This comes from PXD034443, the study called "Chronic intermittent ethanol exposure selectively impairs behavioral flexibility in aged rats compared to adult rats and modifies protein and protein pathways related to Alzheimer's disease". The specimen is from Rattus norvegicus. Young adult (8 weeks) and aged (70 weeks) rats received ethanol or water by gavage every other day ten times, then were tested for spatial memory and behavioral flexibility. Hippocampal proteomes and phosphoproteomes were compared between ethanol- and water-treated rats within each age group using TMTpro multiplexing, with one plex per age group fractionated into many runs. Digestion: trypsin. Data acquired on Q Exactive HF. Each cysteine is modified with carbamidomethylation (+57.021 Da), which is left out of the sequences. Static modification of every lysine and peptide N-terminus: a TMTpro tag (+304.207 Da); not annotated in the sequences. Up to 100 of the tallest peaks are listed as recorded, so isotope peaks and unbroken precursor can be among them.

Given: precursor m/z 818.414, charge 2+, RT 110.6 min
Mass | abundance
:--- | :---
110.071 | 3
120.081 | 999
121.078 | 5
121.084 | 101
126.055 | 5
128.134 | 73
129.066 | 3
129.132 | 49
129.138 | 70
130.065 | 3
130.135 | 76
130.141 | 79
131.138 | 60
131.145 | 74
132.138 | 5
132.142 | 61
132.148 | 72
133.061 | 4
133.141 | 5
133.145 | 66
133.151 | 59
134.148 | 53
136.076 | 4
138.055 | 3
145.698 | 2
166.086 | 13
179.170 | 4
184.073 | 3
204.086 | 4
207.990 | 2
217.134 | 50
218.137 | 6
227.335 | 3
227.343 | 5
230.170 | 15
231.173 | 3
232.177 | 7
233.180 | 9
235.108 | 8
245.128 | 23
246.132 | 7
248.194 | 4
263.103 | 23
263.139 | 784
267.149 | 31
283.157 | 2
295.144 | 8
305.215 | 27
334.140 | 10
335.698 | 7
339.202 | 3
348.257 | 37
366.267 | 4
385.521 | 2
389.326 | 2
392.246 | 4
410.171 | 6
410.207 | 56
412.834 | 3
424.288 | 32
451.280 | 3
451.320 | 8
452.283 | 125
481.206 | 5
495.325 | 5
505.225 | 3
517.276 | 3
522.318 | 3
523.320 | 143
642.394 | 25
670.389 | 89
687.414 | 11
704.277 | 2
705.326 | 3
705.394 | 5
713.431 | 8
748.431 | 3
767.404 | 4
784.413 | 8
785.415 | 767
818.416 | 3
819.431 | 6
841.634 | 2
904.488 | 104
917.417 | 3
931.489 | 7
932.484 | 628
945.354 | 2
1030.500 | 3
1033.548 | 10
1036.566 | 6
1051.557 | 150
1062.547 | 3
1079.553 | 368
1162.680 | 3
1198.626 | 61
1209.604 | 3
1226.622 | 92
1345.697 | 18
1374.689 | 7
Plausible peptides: {"FAFDFFFFPF": "very strong, 99%"}
Intensity explained: 94%; Specificity: one end was not made by the enzyme
Explained peaks: 166.086 y1, 263.139 y2, 410.207 y3, 452.283 b1, 523.320 b2, 670.389 b3, 785.415 b4, 932.484 b5, 1079.553 b6, 1226.622 b7, 245.128 y2-H2O, 767.404 b4-H2O, 424.288 a1, 495.325 a2, 642.394 a3, 904.488 a5, 1051.557 a6, 1198.626 a7, 818.416 parent^2, 235.108 int(FD-CO), 263.103 int(FD), 267.149 int(FF-CO), 295.144 int(FF), 334.140 int(AFD), 410.171 int(FDF), 481.206 int(AFDF), 120.081 immonium F, 305.215 tag ion, 128.134 reporter, 129.132 reporter, 129.138 reporter, 130.135 reporter, 130.141 reporter, 131.138 reporter, 131.145 reporter, 132.138 reporter, 132.142 reporter, 132.148 reporter, 133.141 reporter, 133.145 reporter, 133.151 reporter, 134.148 reporter, 121.084 immonium F M+1, 246.132 y2-H2O M+1